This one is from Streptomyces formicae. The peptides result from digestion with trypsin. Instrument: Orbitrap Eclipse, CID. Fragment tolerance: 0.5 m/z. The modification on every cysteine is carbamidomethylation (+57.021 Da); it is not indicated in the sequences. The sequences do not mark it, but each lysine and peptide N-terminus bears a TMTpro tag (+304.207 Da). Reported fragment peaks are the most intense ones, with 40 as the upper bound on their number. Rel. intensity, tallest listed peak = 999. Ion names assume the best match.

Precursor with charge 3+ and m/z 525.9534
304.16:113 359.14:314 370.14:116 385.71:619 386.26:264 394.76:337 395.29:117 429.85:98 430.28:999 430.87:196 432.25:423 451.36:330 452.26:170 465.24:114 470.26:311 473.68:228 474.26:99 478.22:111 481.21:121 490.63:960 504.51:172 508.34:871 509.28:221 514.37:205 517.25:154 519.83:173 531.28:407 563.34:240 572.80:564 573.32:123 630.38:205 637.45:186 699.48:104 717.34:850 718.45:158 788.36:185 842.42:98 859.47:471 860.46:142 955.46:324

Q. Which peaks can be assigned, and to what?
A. y2+ 304.16 | y5++ 359.14 | b5-H2O++ or y6-H2O++ 385.71 | y6++ or b5++ 394.76 | y7++ or b6++ 430.28 | y3+ 432.25 | y8++ 473.68 | y4+ or b2+ 531.28 | b8++ 572.80 | b3+ 630.38 | y5+ or b4+ 717.34 | y6+ or b5+ 788.36 | y7-NH3+ 842.42 | y7+ or b6+ 859.47

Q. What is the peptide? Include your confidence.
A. EPVSAAWVQER
Confidence: 99%

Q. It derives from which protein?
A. Transcriptional regulator, MecI family (KY5_0444c, A0A291Q1J5), residues 34 to 44.